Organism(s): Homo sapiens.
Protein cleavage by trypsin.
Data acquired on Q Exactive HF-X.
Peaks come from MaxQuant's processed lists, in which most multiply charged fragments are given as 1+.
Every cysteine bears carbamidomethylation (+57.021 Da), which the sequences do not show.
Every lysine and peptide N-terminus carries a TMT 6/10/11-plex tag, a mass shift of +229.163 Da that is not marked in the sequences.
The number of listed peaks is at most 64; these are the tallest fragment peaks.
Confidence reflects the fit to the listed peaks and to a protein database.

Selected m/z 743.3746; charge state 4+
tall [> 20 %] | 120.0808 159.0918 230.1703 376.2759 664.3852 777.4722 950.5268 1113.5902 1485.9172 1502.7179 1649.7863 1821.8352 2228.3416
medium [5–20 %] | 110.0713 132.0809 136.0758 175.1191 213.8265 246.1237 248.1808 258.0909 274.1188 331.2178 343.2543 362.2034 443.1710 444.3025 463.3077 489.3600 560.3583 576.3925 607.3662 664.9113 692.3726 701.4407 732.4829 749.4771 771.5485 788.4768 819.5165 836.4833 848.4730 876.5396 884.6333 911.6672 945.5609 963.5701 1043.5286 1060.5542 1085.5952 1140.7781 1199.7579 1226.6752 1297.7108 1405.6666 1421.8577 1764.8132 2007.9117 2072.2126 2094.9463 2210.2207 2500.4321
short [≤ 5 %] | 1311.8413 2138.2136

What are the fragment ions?
y1 +R at 175.1191, y6 at 692.3726, y7 +R at 848.4730, y9 +PD at 1060.5542, y12 +CGQ at 1405.6666, y13 +P at 1502.7179, y14 +F at 1649.7863, y15 +D at 1764.8132, y16 +G at 1821.8352, y17 +W at 2007.9117, y18 +S at 2094.9463, b1 +T at 331.2178, b2 +L at 444.3025, b3 +Y at 607.3662, b4 +G at 664.3852, b5 +I at 777.4722, b6 +V at 876.5396, b7 +S at 963.5701, y9-17 at 1043.5286, b7-18 at 945.5609, a5 at 749.4771, int(SW-28) at 246.1237, int(PC) at 258.0909, int(SW) at 274.1188, int(PCGQ) at 443.1710, imm. F at 120.0808, imm. Y at 136.0758, imm. W at 159.0918, tag ion at 230.1703

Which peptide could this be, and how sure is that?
{"TLYGIVSWGDFPCGQPDRPGVYTR": "99%"}

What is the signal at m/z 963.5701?
Identity of m/z 963.5701: b7 - the first 7 residues (TLYGIVS), charge 1+.

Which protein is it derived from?
Kallikrein-13 (KLK13, Q9UKR3), residues 227 to 250.

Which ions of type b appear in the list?
b1, b2, b3, b4, b5, b6 and b7.

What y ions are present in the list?
y1, y6, y7, y9, y12, y13, y14, y15, y16, y17 and y18.